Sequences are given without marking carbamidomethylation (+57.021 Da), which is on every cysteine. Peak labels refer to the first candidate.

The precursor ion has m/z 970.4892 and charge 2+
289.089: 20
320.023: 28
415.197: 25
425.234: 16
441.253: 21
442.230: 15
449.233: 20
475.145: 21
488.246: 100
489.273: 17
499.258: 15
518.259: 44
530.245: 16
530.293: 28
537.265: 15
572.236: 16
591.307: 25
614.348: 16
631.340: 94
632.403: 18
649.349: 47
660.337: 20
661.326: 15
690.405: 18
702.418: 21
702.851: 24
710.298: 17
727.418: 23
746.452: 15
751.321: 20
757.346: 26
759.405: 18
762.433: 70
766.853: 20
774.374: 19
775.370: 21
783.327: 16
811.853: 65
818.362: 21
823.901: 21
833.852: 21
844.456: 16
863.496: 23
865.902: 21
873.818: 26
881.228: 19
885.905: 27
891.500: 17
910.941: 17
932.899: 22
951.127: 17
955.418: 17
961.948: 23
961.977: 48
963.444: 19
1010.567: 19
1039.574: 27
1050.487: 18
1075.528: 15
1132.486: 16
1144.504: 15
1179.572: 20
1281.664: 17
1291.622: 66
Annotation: y4 at 488.246, y6 at 660.337, y7 at 774.374, y9 at 1050.487, y11 at 1291.622, y12(2+) at 702.851, b4 at 449.233, b6 at 649.349, b7 at 762.433, y7-17 at 757.346, y15-17(2+) at 823.901, b5-18 at 518.259, b6-18 at 631.340, prec-17(2+) at 961.977
Putative IDs:
1. YLATSLLQFENATPSER 0.99
Modified residues: none | Elemental formula: C86H134N22O29 | Monoisotopic mass: 1938.9687 Da | Intensity explained: 38% | Bond coverage: 8 of 16 | Protein: N-acetylmuramoyl-L-alanine amidase-like (LOC113050888, A0A6P6KG75) | Order not fixed by the main ion series: Y1-T4, F9-E10, A12-T13, P14-R17

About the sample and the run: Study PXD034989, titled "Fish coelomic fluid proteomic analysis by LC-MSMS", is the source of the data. Enzymatic digestion was performed using trypsin. Spectrometer: timsTOF Pro.